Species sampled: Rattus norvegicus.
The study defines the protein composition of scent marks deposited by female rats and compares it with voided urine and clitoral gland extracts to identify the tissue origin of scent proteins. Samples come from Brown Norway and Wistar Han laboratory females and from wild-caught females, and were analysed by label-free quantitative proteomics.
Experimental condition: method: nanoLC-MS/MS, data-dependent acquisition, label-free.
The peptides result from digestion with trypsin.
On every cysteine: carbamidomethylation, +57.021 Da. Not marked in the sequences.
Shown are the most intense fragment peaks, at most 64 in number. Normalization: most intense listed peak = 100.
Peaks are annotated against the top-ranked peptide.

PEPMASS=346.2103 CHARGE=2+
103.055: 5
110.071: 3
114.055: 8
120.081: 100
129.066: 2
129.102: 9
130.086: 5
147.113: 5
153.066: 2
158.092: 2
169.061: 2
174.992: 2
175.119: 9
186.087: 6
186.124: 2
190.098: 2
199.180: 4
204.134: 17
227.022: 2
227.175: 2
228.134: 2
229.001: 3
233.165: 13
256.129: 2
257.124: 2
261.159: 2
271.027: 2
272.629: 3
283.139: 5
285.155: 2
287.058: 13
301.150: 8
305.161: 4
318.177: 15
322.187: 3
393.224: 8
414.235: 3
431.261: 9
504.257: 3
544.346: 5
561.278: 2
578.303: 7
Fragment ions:
m/z 318.18: y4
m/z 544.35: y6
m/z 261.16: b2
m/z 431.26: b4
m/z 301.15: y4-NH3
m/z 414.24: y5-NH3
m/z 233.17: a2
m/z 186.12: GK internal
m/z 199.18: LI-CO internal
m/z 227.18: LI internal
m/z 120.08: immonium F
Best candidate: FLIGKGG, probability 90%
Monoisotopic mass: 690.4065 Da | Share of listed intensity explained: 54% | Protein: Vigilin (Hdlbp, Q9Z1A6) | Residues: 741-747 | Species: Rattus norvegicus | Observed mass: 690.406 Da | Order taken from the database: K5-G7